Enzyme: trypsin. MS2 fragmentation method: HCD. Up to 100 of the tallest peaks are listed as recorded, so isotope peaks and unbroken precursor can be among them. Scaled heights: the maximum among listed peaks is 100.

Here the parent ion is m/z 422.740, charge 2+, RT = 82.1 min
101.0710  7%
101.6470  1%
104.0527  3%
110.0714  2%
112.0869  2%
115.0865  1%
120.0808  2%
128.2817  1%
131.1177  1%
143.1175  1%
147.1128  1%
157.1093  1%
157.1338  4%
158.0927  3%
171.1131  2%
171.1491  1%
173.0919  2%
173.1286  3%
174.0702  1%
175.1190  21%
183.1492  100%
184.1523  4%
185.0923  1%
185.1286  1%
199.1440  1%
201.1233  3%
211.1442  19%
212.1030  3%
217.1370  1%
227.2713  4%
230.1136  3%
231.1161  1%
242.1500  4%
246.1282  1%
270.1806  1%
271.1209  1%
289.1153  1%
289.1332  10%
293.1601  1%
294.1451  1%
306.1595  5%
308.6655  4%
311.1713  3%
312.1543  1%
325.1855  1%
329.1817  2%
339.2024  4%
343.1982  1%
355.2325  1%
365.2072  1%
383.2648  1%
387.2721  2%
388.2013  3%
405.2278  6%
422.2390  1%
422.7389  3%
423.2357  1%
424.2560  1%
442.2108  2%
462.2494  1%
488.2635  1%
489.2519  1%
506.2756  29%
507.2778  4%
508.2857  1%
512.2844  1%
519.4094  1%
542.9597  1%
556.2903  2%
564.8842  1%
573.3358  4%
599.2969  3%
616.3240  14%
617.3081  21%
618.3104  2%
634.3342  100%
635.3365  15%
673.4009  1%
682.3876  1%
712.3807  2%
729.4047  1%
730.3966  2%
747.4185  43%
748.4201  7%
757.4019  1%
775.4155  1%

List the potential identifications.
PIQTVMR (confidence 99%)

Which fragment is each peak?
101.07 [Q immonium], 104.05 [M immonium], 112.09 [R-NH3 immonium], 157.11 [y1-H2O], 158.09 [y1-NH3], 173.13 [internal TV-CO], 175.12 [y1], 183.15 [a2], 184.15 [a2 M+1], 201.12 [internal TV], 211.14 [b2], 212.10 [internal QT-H2O], 230.11 [internal QT], 231.12 [internal VM], 242.15 [internal IQ], 289.13 [y2-NH3], 306.16 [y2], 308.67 [y5-H2O++], 311.17 [internal QTV-H2O], 325.19 [internal IQT-H2O], 329.18 [internal QTV], 339.20 [b3], 343.20 [internal IQT], 365.21 [y6-H2O++], 388.20 [y3-NH3], 405.23 [y3], 422.74 [parent++], 488.26 [y4-H2O], 489.25 [y4-NH3], 506.28 [y4], 507.28 [y4 M+1], 508.29 [y4 M+2], 616.32 [y5-H2O], 617.31 [y5-NH3], 618.31 [y5-NH3 M+1], 634.33 [y5], 635.34 [y5 M+1], 729.40 [y6-H2O], 730.40 [y6-NH3], 747.42 [y6], 748.42 [y6 M+1]